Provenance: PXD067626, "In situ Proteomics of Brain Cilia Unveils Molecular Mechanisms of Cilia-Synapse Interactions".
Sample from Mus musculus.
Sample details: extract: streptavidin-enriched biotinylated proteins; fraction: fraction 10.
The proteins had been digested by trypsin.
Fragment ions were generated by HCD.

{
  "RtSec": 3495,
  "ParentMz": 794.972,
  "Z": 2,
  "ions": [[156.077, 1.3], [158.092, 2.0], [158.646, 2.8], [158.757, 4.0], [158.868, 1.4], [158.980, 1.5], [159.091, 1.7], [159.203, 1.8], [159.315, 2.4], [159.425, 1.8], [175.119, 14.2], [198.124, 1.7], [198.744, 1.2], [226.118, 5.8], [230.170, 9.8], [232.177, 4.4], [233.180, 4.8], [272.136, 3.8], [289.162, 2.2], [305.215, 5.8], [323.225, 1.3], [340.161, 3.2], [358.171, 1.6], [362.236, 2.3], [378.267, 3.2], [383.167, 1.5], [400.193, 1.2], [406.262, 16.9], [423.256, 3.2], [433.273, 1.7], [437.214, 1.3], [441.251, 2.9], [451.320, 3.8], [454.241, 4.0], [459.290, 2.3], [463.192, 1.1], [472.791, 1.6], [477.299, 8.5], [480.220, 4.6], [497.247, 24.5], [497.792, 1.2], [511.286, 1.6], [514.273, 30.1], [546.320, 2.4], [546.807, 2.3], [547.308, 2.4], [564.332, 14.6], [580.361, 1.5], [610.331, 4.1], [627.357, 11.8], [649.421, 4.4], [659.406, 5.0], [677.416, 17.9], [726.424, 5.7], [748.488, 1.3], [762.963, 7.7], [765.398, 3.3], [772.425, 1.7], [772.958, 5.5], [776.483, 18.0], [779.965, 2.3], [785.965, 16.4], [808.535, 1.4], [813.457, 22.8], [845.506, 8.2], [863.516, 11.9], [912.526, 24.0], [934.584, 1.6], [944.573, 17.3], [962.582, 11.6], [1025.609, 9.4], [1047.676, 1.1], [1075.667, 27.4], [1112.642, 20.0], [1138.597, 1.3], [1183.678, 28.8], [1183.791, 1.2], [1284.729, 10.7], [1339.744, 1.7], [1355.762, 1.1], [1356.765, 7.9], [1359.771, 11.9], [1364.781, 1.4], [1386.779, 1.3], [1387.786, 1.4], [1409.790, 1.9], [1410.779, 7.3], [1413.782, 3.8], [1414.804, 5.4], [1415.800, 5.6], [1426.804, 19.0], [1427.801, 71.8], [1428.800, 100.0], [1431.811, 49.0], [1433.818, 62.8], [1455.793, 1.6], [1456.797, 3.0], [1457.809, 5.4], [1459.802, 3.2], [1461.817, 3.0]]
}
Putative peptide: (+304.21)-TASIVSVLPQNR
Estimated probability: 99%
Modified residues: a TMTpro tag on the N-terminus; Bonds covered: 10 of 11; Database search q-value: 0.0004; Source protein: Secernin-1 (Scrn1, Q9CZC8); Position in protein: 275-286; Taxon: Mus musculus; Precursor neutral mass: 1587.929 Da; Specificity: one end was not made by the enzyme
What each peak is: 175.12 is y1; 289.16 is y2; 514.27 is y4; 627.36 is y5; 726.42 is y6; 813.46 is y7; 912.53 is y8; 1025.61 is y9; 1112.64 is y10; 1183.68 is y11; 406.26 is b1; 477.30 is b2; 564.33 is b3; 677.42 is b4; 776.48 is b5; 863.52 is b6; 962.58 is b7; 1075.67 is b8; 158.09 is y1-NH3; 272.14 is y2-NH3; 400.19 is y3-NH3; 497.25 is y4-NH3; 610.33 is y5-NH3; 459.29 is b2-H2O; 546.32 is b3-H2O; 659.41 is b4-H2O; 845.51 is b6-H2O; 944.57 is b7-H2O; 378.27 is a1; 649.42 is a4; 748.49 is a5; 934.58 is a7; 1047.68 is a8; 785.97 is precursor-H2O++; 198.12 is int PQ-CO; 226.12 is int PQ; 340.16 is int PQN; 305.22 is intact tag